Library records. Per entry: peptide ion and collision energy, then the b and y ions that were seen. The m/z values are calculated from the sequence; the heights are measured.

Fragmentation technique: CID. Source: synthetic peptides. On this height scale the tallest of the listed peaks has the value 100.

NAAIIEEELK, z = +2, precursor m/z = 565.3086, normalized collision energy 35
186.087=15 [b2]
257.124=36 [b3]
260.197=2 [y2]
324.166=1 [y5²⁺]
370.208=40 [b4]
380.708=1 [y6²⁺]
389.239=3 [y3]
437.250=1 [y7²⁺]
472.769=2 [y8²⁺]
483.293=9 [b5]
508.287=2 [y9²⁺]
518.282=5 [y4]
612.335=4 [b6]
647.325=22 [y5]
741.378=2 [b7]
760.409=100 [y6]
870.420=3 [b8]
873.493=47 [y7]
944.530=34 [y8]
983.504=5 [b9]
1015.567=1 [y9]

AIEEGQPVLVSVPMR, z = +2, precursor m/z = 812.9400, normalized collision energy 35
306.159=1 [y2]
314.171=3 [b3]
401.236=1 [y7²⁺]
403.212=65 [y3]
443.214=4 [b4]
499.297=4 [y9²⁺]
500.235=6 [b5]
502.281=20 [y4]
563.326=2 [y10²⁺]
589.313=62 [y5]
628.294=39 [b6]
656.358=4 [y12²⁺]
688.381=44 [y6]
720.879=22 [y13²⁺]
777.421=10 [y14²⁺]
801.465=23 [y7]
824.415=9 [b8]
900.534=4 [y8]
937.499=31 [b9]
997.586=100 [y9]
1036.567=55 [b10]
1123.599=12 [b11]
1125.645=9 [y10]
1182.666=10 [y11]
1222.668=32 [b12]
1311.709=6 [y12]
1319.721=1 [b13]
1440.752=1 [y13]
1450.761=3 [b14]

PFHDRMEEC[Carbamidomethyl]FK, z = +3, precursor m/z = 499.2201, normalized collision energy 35
147.113=1 [y1]
245.128=9 [b2]
249.111=1 [b4²⁺]
294.181=2 [y2]
327.161=6 [b5²⁺]
382.187=3 [b3]
392.682=2 [b6²⁺]
422.172=1 [y6²⁺]
454.212=4 [y3]
457.203=4 [b7²⁺]
521.724=2 [b8²⁺]
557.736=22 [y8²⁺]
583.254=3 [y4]
601.740=7 [b9²⁺]
626.266=100 [y9²⁺]
653.315=1 [b5]
675.274=7 [b10²⁺]
699.800=63 [y10²⁺]
712.297=1 [y5]
784.356=1 [b6]
843.338=1 [y6]
913.398=1 [b7]
999.439=1 [y7]
1042.441=1 [b8]
1114.466=1 [y8]
1202.472=1 [b9]

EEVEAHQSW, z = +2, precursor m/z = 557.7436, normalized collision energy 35
205.097=83 [y1]
259.092=18 [b2]
292.129=26 [y2]
348.153=1 [b6²⁺]
358.161=11 [b3]
379.167=5 [y6²⁺]
412.183=2 [b7²⁺]
420.188=26 [y3]
428.701=57 [y7²⁺]
455.699=11 [b8²⁺]
487.203=11 [b4]
493.222=3 [y8²⁺]
628.284=97 [y5]
695.299=15 [b6]
757.326=100 [y6]
823.358=12 [b7]
856.395=38 [y7]
910.390=44 [b8]
985.437=1 [y8]

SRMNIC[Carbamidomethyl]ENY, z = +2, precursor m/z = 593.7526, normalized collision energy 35
182.081=5 [y1]
244.140=4 [b2]
245.116=1 [b4²⁺]
296.124=9 [y2]
301.658=1 [b5²⁺]
375.181=1 [b3]
381.673=2 [b6²⁺]
425.167=5 [y3]
489.224=11 [b4]
503.216=45 [b8²⁺]
550.237=2 [y8²⁺]
585.197=100 [y4]
602.308=32 [b5]
698.281=5 [y5]
762.339=17 [b6]
812.324=1 [y6]
891.381=18 [b7]
943.365=5 [y7]
1005.424=12 [b8]

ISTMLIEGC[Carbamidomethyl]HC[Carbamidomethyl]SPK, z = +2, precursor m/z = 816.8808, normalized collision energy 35
244.166=3 [y2]
302.171=7 [b3]
331.198=8 [y3]
423.173=1 [y7²⁺]
433.212=14 [b4]
487.695=1 [y8²⁺]
491.228=13 [y4]
544.237=6 [y9²⁺]
546.296=18 [b5]
600.779=14 [y10²⁺]
628.287=15 [y5]
659.380=6 [b6]
666.299=18 [y11²⁺]
716.823=33 [y12²⁺]
760.339=24 [y13²⁺]
788.318=23 [y6]
788.422=23 [b7]
845.339=88 [y7]
845.444=88 [b8]
974.382=100 [y8]
1005.474=2 [b9]
1087.466=76 [y9]
1142.533=14 [b10]
1200.550=25 [y10]
1302.564=14 [b11]
1331.590=5 [y11]
1389.596=18 [b12]
1432.638=1 [y12]
1486.649=1 [b13]
1519.670=1 [y13]

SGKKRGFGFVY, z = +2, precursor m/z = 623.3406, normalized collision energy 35
182.081=1 [y1]
273.156=1 [b3]
279.180=1 [b5²⁺]
281.150=1 [y2]
307.690=1 [b6²⁺]
381.224=1 [b7²⁺]
401.251=1 [b4]
409.735=1 [b8²⁺]
423.219=1 [y7²⁺]
428.218=1 [y3]
483.269=17 [b9²⁺]
485.239=1 [y4]
487.266=1 [y8²⁺]
532.804=100 [b10²⁺]
551.314=3 [y9²⁺]
557.352=2 [b5]
579.825=1 [y10²⁺]
614.373=4 [b6]
632.308=1 [y5]
689.329=1 [y6]
761.442=3 [b7]
818.463=2 [b8]
845.430=3 [y7]
965.532=5 [b9]
973.525=4 [y8]
1064.600=2 [b10]
1101.620=1 [y9]

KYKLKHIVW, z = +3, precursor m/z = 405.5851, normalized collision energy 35
205.097=38 [y1]
267.176=1 [b4²⁺]
292.166=1 [b2]
304.166=4 [y2]
331.223=1 [b5²⁺]
341.705=1 [y5²⁺]
398.247=1 [y6²⁺]
399.753=20 [b6²⁺]
417.250=1 [y3]
420.261=1 [b3]
456.295=7 [b7²⁺]
462.295=1 [y7²⁺]
505.829=100 [b8²⁺]
533.345=1 [b4]
543.827=6 [y8²⁺]
554.309=1 [y4]
661.440=1 [b5]
682.404=1 [y5]
795.488=1 [y6]
798.498=1 [b6]

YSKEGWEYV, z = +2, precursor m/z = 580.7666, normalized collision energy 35
251.103=16 [b2]
281.150=51 [y2]
283.134=1 [b5²⁺]
376.174=6 [b6²⁺]
379.198=13 [b3]
410.192=8 [y3]
440.695=4 [b7²⁺]
455.719=2 [y7²⁺]
499.235=13 [y8²⁺]
508.240=85 [b4]
522.227=100 [b8²⁺]
565.262=12 [b5]
596.271=5 [y4]
653.293=4 [y5]
751.341=37 [b6]
782.336=13 [y6]
880.384=93 [b7]
910.430=51 [y7]
997.463=17 [y8]
1043.447=30 [b8]

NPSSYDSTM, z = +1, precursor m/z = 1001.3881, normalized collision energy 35
299.135=2 [b3]
338.138=2 [y3]
386.167=7 [b4]
453.165=13 [y4]
549.230=12 [b5]
616.228=11 [y5]
664.257=74 [b6]
703.260=24 [y6]
751.289=44 [b7]
790.292=16 [y7]
852.337=56 [b8]
887.345=100 [y8]

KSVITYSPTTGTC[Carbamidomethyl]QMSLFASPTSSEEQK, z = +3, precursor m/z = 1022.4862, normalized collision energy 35
315.203=1 [b3]
346.703=1 [b6²⁺]
354.164=1 [y6²⁺]
390.219=1 [b7²⁺]
404.214=2 [y3]
428.287=4 [b4]
453.214=2 [y8²⁺]
489.269=1 [b9²⁺]
529.334=3 [b5]
532.249=1 [y10²⁺]
533.257=4 [y4]
568.303=1 [b11²⁺]
605.783=4 [y11²⁺]
618.827=2 [b12²⁺]
620.289=6 [y5]
662.325=3 [y12²⁺]
692.398=10 [b6]
698.842=2 [b13²⁺]
707.321=9 [y6]
771.361=6 [y14²⁺]
779.430=15 [b7]
808.368=5 [y7]
828.392=11 [b15²⁺]
835.391=4 [y15²⁺]
871.908=6 [b16²⁺]
876.483=7 [b8]
905.421=76 [y8]
915.406=9 [y16²⁺]
928.450=18 [b17²⁺]
977.530=8 [b9]
992.453=100 [y9]
994.440=24 [y18²⁺]
1001.984=17 [b18²⁺]
1037.503=5 [b19²⁺]
1063.490=55 [y10]
1078.578=8 [b10]
1081.019=32 [b20²⁺]
1095.488=2 [y20²⁺]
1129.545=3 [b21²⁺]
1135.599=6 [b11]
1144.015=5 [y21²⁺]
1187.531=10 [y22²⁺]
1210.559=46 [y11]
1223.585=2 [b23²⁺]
1236.647=4 [b12]
1267.101=4 [b24²⁺]
1319.586=7 [y24²⁺]
1323.643=9 [y12]
1331.622=4 [b25²⁺]
1376.128=3 [y25²⁺]
1396.678=15 [b13]
1410.675=11 [y13]
1425.662=2 [y26²⁺]
1460.173=3 [b27²⁺]
1469.178=2 [y27²⁺]
1524.736=3 [b14]
1541.715=3 [y14]
1655.777=2 [b15]
1669.774=1 [y15]
1742.809=2 [b16]
1829.804=1 [y16]
1855.893=1 [b17]

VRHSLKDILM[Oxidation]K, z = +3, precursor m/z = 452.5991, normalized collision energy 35
147.113=10 [y1]
197.121=3 [b3²⁺]
204.120=1 [y3²⁺]
240.638=8 [b4²⁺]
256.177=13 [b2]
294.148=13 [y2]
297.180=11 [b5²⁺]
318.175=1 [y5²⁺]
361.227=60 [b6²⁺]
382.223=68 [y6²⁺]
393.236=19 [b3]
407.232=23 [y3]
418.741=46 [b7²⁺]
438.765=15 [y7²⁺]
475.283=22 [b8²⁺]
480.268=22 [b4]
482.281=11 [y8²⁺]
520.316=34 [y4]
531.825=42 [b9²⁺]
550.810=17 [y9²⁺]
593.352=100 [b5]
605.342=87 [b10²⁺]
628.861=3 [y10²⁺]
635.343=79 [y5]
721.447=6 [b6]
763.438=19 [y6]
836.474=2 [b7]
876.522=1 [y7]
949.558=1 [b8]
963.554=1 [y8]
1062.642=1 [b9]